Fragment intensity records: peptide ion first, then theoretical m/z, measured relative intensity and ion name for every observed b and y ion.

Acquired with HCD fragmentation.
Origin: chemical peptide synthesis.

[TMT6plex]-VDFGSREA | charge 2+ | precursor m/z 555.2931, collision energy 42
ion 219.0975: 0.030 [y2]
ion 329.2386: 0.240 [b1]
ion 375.1987: 0.050 [y3]
ion 444.2656: 0.980 [b2]
ion 446.2479: 0.160 [b6 2+]
ion 462.2307: 0.030 [y4]
ion 510.7692: 0.030 [b7 2+]
ion 519.2521: 0.110 [y5]
ion 591.3340: 0.200 [b3]
ion 648.3555: 0.410 [b4]
ion 666.3206: 1.000 [y6]
ion 735.3875: 0.200 [b5]
ion 781.3475: 0.170 [y7]

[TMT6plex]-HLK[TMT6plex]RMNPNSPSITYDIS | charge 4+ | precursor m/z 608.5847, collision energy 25
ion 106.0499: 0.010 [y1]
ion 219.1339: 0.030 [y2]
ion 574.3276: 0.060 [b11 3+]
ion 612.0222: 0.260 [b12 3+]
ion 645.7048: 0.250 [b13 3+]
ion 700.0593: 0.030 [b14 3+]
ion 738.4016: 1.000 [b15 3+]
ion 917.5297: 0.010 [b12 2+]

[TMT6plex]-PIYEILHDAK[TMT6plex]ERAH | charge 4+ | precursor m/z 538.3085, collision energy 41
ion 156.0768: 0.590 [y1]
ion 227.1139: 0.050 [y2]
ion 352.5314: 0.110 [y7 3+]
ion 383.2150: 0.060 [y3]
ion 398.2177: 0.170 [y8 3+]
ion 435.9124: 0.030 [y9 3+]
ion 440.3070: 0.680 [b2]
ion 470.7799: 0.410 [y6 2+]
ion 528.2934: 0.870 [y7 2+]
ion 596.8229: 0.630 [y8 2+]
ion 603.3704: 0.490 [b3]
ion 653.3649: 0.290 [y9 2+]
ion 709.9069: 0.080 [y10 2+]
ion 732.4130: 1.000 [b4]
ion 774.4282: 0.030 [y11 2+]
ion 845.4970: 0.290 [b5]
ion 855.9599: 0.030 [y12 2+]
ion 940.5526: 0.040 [y6]
ion 958.5811: 0.070 [b6]
ion 1055.5795: 0.050 [y7]

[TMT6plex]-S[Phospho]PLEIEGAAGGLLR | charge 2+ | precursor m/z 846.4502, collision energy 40
ion 175.1190: 0.710 [y1]
ion 288.2030: 0.080 [y2]
ion 397.1686: 0.930 [b1]
ion 401.2871: 0.070 [y3]
ion 458.3085: 0.070 [y4]
ion 478.7798: 0.020 [y10 2+]
ion 515.3300: 0.140 [y5]
ion 586.3671: 0.130 [y6]
ion 607.3054: 0.090 [b3]
ion 648.3695: 0.030 [y13 2+]
ion 657.4042: 0.100 [y7]
ion 714.4257: 0.670 [y8]
ion 736.3480: 0.200 [b4]
ion 843.4683: 0.370 [y9]
ion 849.4321: 0.060 [b5]
ion 956.5524: 0.490 [y10]
ion 978.4747: 0.050 [b6]
ion 1035.4961: 0.030 [b7]
ion 1085.5950: 0.290 [y11]
ion 1106.5332: 0.030 [b8]
ion 1198.6790: 0.110 [y12]
ion 1291.6133: 0.020 [b11]
ion 1295.7318: 1.000 [y13]

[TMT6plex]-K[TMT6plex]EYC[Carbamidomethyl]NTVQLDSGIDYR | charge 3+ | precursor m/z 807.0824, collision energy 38
ion 175.1190: 0.140 [y1]
ion 294.2177: 0.020 [b1 2+]
ion 338.1823: 1.000 [y2]
ion 358.7390: 0.110 [b2 2+]
ion 440.2707: 0.050 [b3 2+]
ion 453.2092: 0.030 [y3]
ion 520.2859: 0.100 [b4 2+]
ion 577.3074: 0.250 [b5 2+]
ion 587.4281: 0.030 [b1]
ion 623.3148: 0.030 [y5]
ion 627.8313: 0.280 [b6 2+]
ion 677.3655: 0.120 [b7 2+]
ion 710.3468: 0.220 [y6]
ion 716.4707: 0.030 [b2]
ion 741.3948: 0.130 [b8 2+]
ion 797.9368: 0.010 [b9 2+]
ion 825.3737: 0.070 [y7]
ion 855.4503: 0.040 [b10 2+]
ion 879.5340: 0.020 [b3]
ion 938.4578: 0.060 [y8]
ion 1066.5164: 0.060 [y9]
ion 1123.0642: 0.010 [b15 2+]
ion 1153.6075: 0.030 [b5]
ion 1165.5848: 0.030 [y10]
ion 1254.6553: 0.020 [b6]
ion 1266.6324: 0.010 [y11]
ion 1353.7236: 0.010 [b7]

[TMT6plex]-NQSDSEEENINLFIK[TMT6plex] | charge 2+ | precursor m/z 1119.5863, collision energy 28
ion 344.2131: 0.150 [b1]
ion 376.2757: 1.000 [y1]
ion 472.2717: 0.170 [b2]
ion 489.3598: 0.410 [y2]
ion 636.4282: 0.670 [y3]
ion 674.3307: 0.990 [b4]
ion 749.5123: 0.200 [y4]
ion 863.5552: 0.410 [y5]
ion 890.4053: 0.130 [b6]
ion 1019.4479: 0.190 [b7]
ion 1090.6823: 0.220 [y7]
ion 1262.5334: 0.210 [b9]
ion 1375.6174: 0.190 [b10]
ion 1489.6604: 0.200 [b11]
ion 1564.8420: 0.240 [y11]
ion 1602.7445: 0.200 [b12]
ion 1749.8129: 0.170 [b13]

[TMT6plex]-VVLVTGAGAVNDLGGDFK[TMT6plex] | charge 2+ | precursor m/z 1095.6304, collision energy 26
ion 329.2386: 0.440 [b1]
ion 376.2757: 0.240 [y1]
ion 428.3070: 0.520 [b2]
ion 523.3442: 0.910 [y2]
ion 541.3911: 0.700 [b3]
ion 638.3711: 0.050 [y3]
ion 640.4595: 1.000 [b4]
ion 695.3926: 0.100 [y4]
ion 725.3804: 0.020 [y13 2+]
ion 741.5072: 0.600 [b5]
ion 752.4140: 0.310 [y5]
ion 775.9042: 0.050 [y14 2+]
ion 798.5287: 0.220 [b6]
ion 825.4385: 0.030 [y15 2+]
ion 865.4981: 0.600 [y6]
ion 869.5658: 0.480 [b7]
ion 881.9805: 0.020 [y16 2+]
ion 926.5872: 0.170 [b8]
ion 931.5147: 0.030 [y17 2+]
ion 980.5250: 0.100 [y7]
ion 997.6243: 0.230 [b9]
ion 1096.6927: 0.520 [b10]
ion 1193.6364: 0.170 [y9]
ion 1210.7357: 0.060 [b11]
ion 1264.6735: 0.100 [y10]
ion 1321.6949: 0.290 [y11]
ion 1325.7626: 0.240 [b12]
ion 1392.7321: 0.080 [y12]
ion 1438.8467: 0.060 [b13]
ion 1449.7535: 0.210 [y13]
ion 1495.8682: 0.030 [b14]
ion 1550.8011: 0.200 [y14]
ion 1552.8896: 0.020 [b15]
ion 1649.8696: 0.080 [y15]
ion 1667.9166: 0.100 [b16]
ion 1762.9537: 0.050 [y16]
ion 1862.0221: 0.040 [y17]